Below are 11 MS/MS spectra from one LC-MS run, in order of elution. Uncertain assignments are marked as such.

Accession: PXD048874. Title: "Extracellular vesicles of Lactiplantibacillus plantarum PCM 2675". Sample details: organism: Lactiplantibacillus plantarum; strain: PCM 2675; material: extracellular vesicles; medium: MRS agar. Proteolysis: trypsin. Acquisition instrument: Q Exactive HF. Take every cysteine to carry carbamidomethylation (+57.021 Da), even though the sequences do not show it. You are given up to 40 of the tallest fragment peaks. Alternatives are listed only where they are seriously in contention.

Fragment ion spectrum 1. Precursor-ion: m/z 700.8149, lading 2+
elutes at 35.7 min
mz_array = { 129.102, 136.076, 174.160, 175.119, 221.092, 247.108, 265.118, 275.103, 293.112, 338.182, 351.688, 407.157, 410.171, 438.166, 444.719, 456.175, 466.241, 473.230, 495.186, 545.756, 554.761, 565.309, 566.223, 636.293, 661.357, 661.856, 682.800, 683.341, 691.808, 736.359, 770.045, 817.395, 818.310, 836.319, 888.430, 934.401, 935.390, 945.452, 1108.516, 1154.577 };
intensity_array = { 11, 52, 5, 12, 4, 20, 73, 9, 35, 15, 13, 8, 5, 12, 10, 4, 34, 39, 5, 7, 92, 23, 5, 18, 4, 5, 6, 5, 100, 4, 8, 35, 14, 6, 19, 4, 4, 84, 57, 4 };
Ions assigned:
  175.119 y1+ +R
  338.182 y2+ +Y
  466.241 y3+ +Q
  565.309 y4+ +V
  351.688 y5++ +H
  817.395 y6+ +D
  888.430 y7+ +A
  444.719 y7++
  945.452 y8+ +G
  473.230 y8++
  1108.516 y9+ +Y
  554.761 y9++
  636.293 y10++ +Y
  293.112 b2+ +EY
  456.175 b3+ +Y
  836.319 b7+
  935.390 b8+ +V
  545.756 y9-H2O++
  275.103 b2-H2O+
  438.166 b3-H2O+
  495.186 b4-H2O+
  566.223 b5-H2O+
  818.310 b7-H2O+
  265.118 a2+
  691.808 p-H2O++
  221.092 int(YG)
  407.157 int(YGAD)
  136.076 Y immonium
Peptide candidates:
* EYYGADHVQYR	firm, 99%

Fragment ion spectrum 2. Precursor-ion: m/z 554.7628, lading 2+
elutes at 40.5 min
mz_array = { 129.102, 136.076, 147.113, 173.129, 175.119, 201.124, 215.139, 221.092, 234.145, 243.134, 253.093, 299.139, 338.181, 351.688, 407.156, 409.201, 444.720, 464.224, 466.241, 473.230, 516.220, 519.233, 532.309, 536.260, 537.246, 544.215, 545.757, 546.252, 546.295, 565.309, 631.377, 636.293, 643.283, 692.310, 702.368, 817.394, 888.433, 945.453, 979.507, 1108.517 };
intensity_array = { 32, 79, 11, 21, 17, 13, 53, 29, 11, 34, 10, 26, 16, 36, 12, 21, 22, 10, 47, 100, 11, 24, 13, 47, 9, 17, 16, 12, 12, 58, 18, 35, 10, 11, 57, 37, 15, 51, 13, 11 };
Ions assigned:
  175.119 y1+ +R
  338.181 y2+ +Y
  466.241 y3+ +Q
  565.309 y4+ +V
  702.368 y5+ +H
  351.688 y5++
  817.394 y6+ +D
  409.201 y6++
  888.433 y7+ +A
  444.720 y7++
  945.453 y8+ +G
  473.230 y8++
  221.092 b2+ +YG
  407.156 b4+ +AD
  544.215 b5+ +H
  643.283 b6+ +V
  464.224 y8-H2O++
  516.220 a5+
  545.757 p-H2O++
  546.252 p-NH3++
  1108.517 p+
  253.093 int(DH)
  136.076 Y immonium
Peptide candidates:
* YGADHVQYR	firm, 99%

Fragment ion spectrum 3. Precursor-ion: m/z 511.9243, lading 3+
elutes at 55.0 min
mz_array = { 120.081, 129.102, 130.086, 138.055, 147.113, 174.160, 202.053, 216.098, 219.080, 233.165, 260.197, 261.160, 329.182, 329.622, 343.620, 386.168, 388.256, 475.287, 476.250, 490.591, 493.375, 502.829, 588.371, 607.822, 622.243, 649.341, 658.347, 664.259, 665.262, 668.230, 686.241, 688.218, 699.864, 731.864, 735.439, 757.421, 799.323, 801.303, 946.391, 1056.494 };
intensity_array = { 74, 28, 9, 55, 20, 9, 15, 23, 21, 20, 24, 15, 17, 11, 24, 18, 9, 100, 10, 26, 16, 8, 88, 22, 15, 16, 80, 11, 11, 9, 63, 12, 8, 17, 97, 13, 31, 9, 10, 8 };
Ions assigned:
  147.113 y1+ +K
  260.197 y2+ +I
  388.256 y3+ +Q
  475.287 y4+ +S
  588.371 y5+ +L
  735.439 y6+ +F
  607.822 y10++
  658.347 y11++ +T
  731.864 y12++ +M[+15.9949]
  219.080 b2+ +AM[+15.9949]
  686.241 b6+
  799.323 b7+ +I
  946.391 b8+ +F
  129.102 y1-H2O+
  130.086 y1-NH3+
  649.341 y11-H2O++
  699.864 y12-CH4SO++
  622.243 b6-CH4SO+
  668.230 b6-H2O+
  490.591 p-CH4SO+++
  216.098 int(SQ)
  233.165 int(IF-CO)
  261.160 int(IF)
  329.182 int(LSQ)
  476.250 int(FLSQ)
  120.081 F immonium
Peptide candidates:
* AM[+15.9949]TSQEIFLSQIK with a sodium ion in place of a proton (+21.982 Da); the site is not settled	good, 90%

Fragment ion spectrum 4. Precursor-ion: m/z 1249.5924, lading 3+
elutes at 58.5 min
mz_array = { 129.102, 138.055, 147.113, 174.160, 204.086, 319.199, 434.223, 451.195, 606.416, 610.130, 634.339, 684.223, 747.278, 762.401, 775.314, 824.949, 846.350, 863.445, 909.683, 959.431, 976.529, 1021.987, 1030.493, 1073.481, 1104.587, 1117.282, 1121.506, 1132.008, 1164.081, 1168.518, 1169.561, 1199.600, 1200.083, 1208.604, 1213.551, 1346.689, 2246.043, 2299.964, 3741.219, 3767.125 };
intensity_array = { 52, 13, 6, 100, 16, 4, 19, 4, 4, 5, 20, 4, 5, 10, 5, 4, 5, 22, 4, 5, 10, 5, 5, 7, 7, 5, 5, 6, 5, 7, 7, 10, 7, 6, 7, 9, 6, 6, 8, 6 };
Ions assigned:
  147.113 y1+ +K
  319.199 y3+ +TA
  434.223 y4+ +D
  634.339 y6+ +TV
  762.401 y7+ +Q
  863.445 y8+ +T
  976.529 y9+ +L
  1104.587 y10+ +Q
  1346.689 y12+ +NQ
  1030.493 y18++
  775.314 b8+
  846.350 b9+ +A
  959.431 b10+ +I
  1073.481 b11+ +N
  129.102 y1-H2O+
  1021.987 y18-NH3++
Peptide candidates:
* VADSATDDAINQAQDAVTNQQNQNQQLTQTVDTAK with an M+2 precursor	good, 85%
* none of these	speculative, 15%

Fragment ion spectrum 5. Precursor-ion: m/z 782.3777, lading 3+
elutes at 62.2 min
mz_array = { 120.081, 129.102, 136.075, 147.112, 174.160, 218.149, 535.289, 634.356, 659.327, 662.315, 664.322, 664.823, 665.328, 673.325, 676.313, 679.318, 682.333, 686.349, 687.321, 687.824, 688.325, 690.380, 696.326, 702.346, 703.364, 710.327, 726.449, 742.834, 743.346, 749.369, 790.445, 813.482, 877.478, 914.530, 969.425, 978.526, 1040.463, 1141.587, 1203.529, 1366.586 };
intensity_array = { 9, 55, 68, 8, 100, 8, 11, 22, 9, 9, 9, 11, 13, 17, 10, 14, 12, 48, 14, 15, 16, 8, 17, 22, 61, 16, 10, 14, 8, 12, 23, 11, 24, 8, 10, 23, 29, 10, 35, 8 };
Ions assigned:
  147.112 y1+ +K
  218.149 y2+ +A
  535.289 y5+ +M[+15.9949]AV
  634.356 y6+ +V
  790.445 y8+ +GV
  877.478 y9+ +S
  978.526 y10+ +T
  1141.587 y11+ +Y
  969.425 b8+
  1040.463 b9+ +A
  1203.529 b10+ +Y
  1366.586 b11+ +Y
  129.102 y1-H2O+
  726.449 y8-CH4SO+
  813.482 y9-CH4SO+
  914.530 y10-CH4SO+
  120.081 b2-H2O++
  136.075 Y immonium
Peptide candidates:
* KQTFDFSDAYYTSGVVM[+15.9949]AVAK with an M+1 precursor	firm, 99%

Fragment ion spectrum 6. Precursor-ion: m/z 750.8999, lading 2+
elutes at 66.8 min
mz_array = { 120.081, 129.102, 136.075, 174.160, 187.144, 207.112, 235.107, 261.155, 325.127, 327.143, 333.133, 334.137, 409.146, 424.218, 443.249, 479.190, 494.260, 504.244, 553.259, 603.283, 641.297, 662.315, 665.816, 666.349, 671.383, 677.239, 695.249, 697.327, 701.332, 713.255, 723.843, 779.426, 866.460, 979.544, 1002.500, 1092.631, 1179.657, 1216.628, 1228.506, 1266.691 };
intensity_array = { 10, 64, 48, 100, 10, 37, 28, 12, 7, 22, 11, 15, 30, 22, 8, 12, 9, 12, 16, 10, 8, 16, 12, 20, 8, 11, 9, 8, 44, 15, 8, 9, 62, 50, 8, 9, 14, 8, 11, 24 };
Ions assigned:
  261.155 y2+ +NK
  424.218 y3+ +Y
  553.259 y4+ +E
  666.349 y5+ +I
  779.426 y6+ +I
  866.460 y7+ +S
  979.544 y8+ +I
  1092.631 y9+ +L
  1179.657 y10+ +S
  1266.691 y11+ +S
  235.107 b2+ +YA
  129.102 y1-H2O+
  504.244 b5-H2O+
  207.112 a2+
  443.249 int(SIIE)
  136.075 Y immonium
Peptide candidates:
* YASSLISIIEYNK	firm, 99%

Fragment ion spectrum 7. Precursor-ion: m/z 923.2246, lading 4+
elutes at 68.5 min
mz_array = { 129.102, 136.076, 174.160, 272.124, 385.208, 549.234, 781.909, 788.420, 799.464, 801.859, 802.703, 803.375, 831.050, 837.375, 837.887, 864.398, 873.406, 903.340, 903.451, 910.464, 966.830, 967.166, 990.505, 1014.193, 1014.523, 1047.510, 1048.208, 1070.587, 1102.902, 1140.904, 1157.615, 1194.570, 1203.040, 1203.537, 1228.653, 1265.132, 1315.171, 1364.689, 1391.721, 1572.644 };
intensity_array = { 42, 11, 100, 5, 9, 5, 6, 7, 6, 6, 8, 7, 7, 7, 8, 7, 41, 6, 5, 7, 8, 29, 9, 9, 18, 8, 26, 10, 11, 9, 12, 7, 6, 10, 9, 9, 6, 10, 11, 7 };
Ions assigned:
  799.464 y7+
  1070.587 y10+ +GDV
  1157.615 y11+ +S
  1228.653 y12+ +A
  1391.721 y13+ +Y
  1364.689 y26++
  966.830 y28+++ +GI
  990.505 y29+++ +A
  1014.193 y30+++ +A
  385.208 b4+
  129.102 y1-H2O+
  136.076 Y immonium
  967.166 y28+++ isotope
  1014.523 y30+++ isotope
Peptide candidates:
* IGVDYTAAGITVDDHLQTSVAGIYASGDVLAKDQPK with an M+1 precursor	good, 90%

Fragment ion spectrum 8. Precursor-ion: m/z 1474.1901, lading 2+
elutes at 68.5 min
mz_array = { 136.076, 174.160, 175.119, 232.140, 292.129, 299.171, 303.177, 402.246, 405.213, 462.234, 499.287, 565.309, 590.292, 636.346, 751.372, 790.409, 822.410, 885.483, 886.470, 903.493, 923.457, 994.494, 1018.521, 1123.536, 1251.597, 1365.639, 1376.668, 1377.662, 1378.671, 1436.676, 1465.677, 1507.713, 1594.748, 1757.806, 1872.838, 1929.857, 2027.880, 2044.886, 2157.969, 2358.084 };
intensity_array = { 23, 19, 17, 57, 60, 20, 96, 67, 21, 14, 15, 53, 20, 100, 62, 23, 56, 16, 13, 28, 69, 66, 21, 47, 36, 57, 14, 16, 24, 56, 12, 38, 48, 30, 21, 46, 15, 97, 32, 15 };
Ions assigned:
  175.119 y1+ +R
  232.140 y2+ +G
  303.177 y3+ +A
  402.246 y4+ +V
  565.309 y5+ +Y
  636.346 y6+ +A
  751.372 y7+ +D
  822.410 y8+ +A
  923.457 y9+ +T
  994.494 y10+ +A
  1123.536 y11+ +E
  1251.597 y12+ +Q
  1365.639 y13+ +N
  1436.676 y14+ +A
  1507.713 y15+ +A
  1594.748 y16+ +S
  1757.806 y17+ +Y
  1872.838 y18+ +D
  1929.857 y19+ +G
  2044.886 y20+ +N[+0.9840]
  2157.969 y21+ +L
  2358.084 y23+ +SL
  292.129 b2+ +YQ
  405.213 b3+ +L
  462.234 b4+ +G
  590.292 b5+ +Q
  790.409 b7+ +SL
  903.493 b8+ +L
  1018.521 b9+ +N[+0.9840]
  885.483 b8-H2O+
  886.470 b8-NH3+
  1465.677 p-NH3++
  299.171 int(QLG)
  136.076 Y immonium
Peptide candidates:
* YQLGQSLLN[+0.9840]GDYSAANQEATADAYVAGR	firm, 99%

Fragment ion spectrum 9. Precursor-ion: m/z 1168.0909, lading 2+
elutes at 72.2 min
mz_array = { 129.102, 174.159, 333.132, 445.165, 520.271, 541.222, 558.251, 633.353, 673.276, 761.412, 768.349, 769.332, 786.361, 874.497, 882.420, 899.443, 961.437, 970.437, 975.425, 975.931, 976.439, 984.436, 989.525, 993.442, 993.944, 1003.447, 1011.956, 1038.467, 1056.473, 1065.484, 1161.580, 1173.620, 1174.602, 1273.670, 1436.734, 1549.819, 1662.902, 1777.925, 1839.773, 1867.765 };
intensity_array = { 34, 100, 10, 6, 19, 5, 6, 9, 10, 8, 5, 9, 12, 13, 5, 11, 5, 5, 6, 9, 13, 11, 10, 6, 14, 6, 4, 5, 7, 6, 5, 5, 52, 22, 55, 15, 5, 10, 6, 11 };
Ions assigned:
  520.271 y6+
  633.353 y7+ +I
  761.412 y8+ +Q
  874.497 y9+ +L
  989.525 y10+ +N[+0.9840]
  1174.602 y12+ +GQ
  1273.670 y13+ +V
  1436.734 y14+ +Y
  1549.819 y15+ +I
  1662.902 y16+ +L
  1777.925 y17+ +D
  445.165 b5+
  558.251 b6+ +I
  673.276 b7+ +D
  786.361 b8+ +L
  899.443 b9+ +I
  1161.580 b11+ +YV
  129.102 y1-H2O+
  541.222 b6-NH3+
  768.349 b8-H2O+
  769.332 b8-NH3+
  882.420 b9-NH3+
Peptide candidates:
* ASDGNIDLIYVGQN[+0.9840]LQIGGSATK	firm, 98%

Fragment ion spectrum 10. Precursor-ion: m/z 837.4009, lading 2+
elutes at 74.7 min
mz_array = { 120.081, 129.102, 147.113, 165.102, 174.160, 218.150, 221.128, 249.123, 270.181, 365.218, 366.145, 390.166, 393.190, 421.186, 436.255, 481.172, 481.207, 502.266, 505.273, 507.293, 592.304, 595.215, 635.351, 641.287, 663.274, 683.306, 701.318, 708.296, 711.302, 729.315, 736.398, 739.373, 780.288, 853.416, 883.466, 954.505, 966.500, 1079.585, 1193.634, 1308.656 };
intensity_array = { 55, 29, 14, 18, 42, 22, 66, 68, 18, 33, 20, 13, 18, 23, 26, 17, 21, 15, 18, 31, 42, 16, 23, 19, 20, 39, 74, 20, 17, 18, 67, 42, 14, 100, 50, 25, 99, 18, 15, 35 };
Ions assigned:
  505.273 y5+
  592.304 y6+ +S
  739.373 y7+ +F
  853.416 y8+ +N
  966.500 y9+ +L
  1079.585 y10+ +L
  1193.634 y11+ +N
  1308.656 y12+ +D
  366.145 b2+ +FW[+31.9898]
  481.172 b3+ +D
  595.215 b4+ +N
  708.296 b5+ +L
  120.081 F immonium
Peptide candidates:
* FW[+31.9898]DNLLNFSGTATR	good, 90%

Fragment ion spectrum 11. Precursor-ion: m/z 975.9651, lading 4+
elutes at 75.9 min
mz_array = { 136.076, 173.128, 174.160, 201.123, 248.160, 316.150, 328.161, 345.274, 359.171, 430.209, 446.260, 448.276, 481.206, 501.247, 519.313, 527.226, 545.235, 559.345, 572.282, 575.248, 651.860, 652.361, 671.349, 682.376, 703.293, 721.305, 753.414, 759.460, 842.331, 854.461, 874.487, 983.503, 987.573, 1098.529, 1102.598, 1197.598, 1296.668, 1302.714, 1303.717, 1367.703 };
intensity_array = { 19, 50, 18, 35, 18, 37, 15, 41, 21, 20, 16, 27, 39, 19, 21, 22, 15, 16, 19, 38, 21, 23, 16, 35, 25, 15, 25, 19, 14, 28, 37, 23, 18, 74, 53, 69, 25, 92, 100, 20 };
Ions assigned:
  248.160 y2+ +TK
  448.276 y4+ +TV
  519.313 y5+ +A
  682.376 y6+ +Y
  753.414 y7+ +A
  854.461 y8+ +T
  983.503 y9+ +E
  1098.529 y10+ +D
  1197.598 y11+ +V
  1296.668 y12+ +V
  1367.703 y13+ +A
  842.331 b8+
  328.161 int(QQA)
  359.171 int(PFN)
  430.209 int(PFNA)
  501.247 int(PFNAA)
  572.282 int(PFNAAA)
  136.076 Y immonium
Peptide candidates:
* YSGDAANYTINYSVGQQAQPFNAAAVVDETAYATVTK with an M+2 precursor	tentative, 55%
* YSGDAANYTIN[+0.9840]YSVGQQAQPFNAAAVVDETAYATVTK with an M+1 precursor	speculative, 10%
* YSGDAANYTINYSVGQQAQPFN[+0.9840]AAAVVDETAYATVTK with an M+1 precursor	speculative, 10%
* none of these	speculative, 25%
The 1 Da shift has two readings: isotope or deamidation.